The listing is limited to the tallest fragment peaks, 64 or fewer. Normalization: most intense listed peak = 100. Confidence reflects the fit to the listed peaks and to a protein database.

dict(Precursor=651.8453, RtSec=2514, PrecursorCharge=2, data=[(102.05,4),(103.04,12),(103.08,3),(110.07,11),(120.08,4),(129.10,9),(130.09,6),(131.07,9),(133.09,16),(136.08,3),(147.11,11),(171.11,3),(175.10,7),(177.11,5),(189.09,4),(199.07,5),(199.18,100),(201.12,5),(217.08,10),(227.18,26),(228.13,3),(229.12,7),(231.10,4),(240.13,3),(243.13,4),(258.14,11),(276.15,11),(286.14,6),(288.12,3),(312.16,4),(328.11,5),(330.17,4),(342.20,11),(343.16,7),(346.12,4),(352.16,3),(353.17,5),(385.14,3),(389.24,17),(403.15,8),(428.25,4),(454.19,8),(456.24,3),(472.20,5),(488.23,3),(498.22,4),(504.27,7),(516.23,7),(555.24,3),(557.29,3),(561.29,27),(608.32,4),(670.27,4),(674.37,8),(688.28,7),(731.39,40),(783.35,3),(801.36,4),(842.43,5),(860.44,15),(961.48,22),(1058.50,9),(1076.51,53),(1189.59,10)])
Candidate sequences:
* LLDTEGLGDIEK	99%
Molecular formula: C56H95N13O22; Calculated monoisotopic mass: 1301.6715 Da; Precursor error: +3.5 ppm; Bonds covered: 11 of 11; From protein: Guanylate-binding protein 2 (GBP2, P32456); Taxon: Homo sapiens; Order not fixed by the main ion series: none
Ions assigned: 147.11 -> y1, 276.15 -> y2, 389.24 -> y3, 504.27 -> y4, 561.29 -> y5, 674.37 -> y6, 731.39 -> y7, 860.44 -> y8, 961.48 -> y9, 1076.51 -> y10, 1189.59 -> y11, 227.18 -> b2, 342.20 -> b3, 129.10 -> y1-H2O, 130.09 -> y1-NH3, 258.14 -> y2-H2O, 842.43 -> y8-H2O, 1058.50 -> y10-H2O, 199.18 -> a2, 171.11 -> internal GL, 189.09 -> internal DT-CO, 199.07 -> internal DT-H2O, 201.12 -> internal LD-CO, 217.08 -> internal DT, 228.13 -> internal GLG, 229.12 -> internal LD, 231.10 -> internal TE, 243.13 -> internal IE, 286.14 -> internal LGD, 288.12 -> internal TEG, 312.16 -> internal LDT-H2O, 328.11 -> internal DTE-H2O, 330.17 -> internal LDT, 343.16 -> internal GLGD, 346.12 -> internal DTE, 403.15 -> internal DTEG, 102.05 -> imm(E)

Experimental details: The origin of the sample is Homo sapiens. Recorded for this sample: clinical group: histologically normal; time: adult; material: lung; extract: basic reversed-phase peptide fractionation; method: basic reversed-phase fractionation, LTQ Orbitrap Velos; fraction: 03. Fragmentation mode: HCD.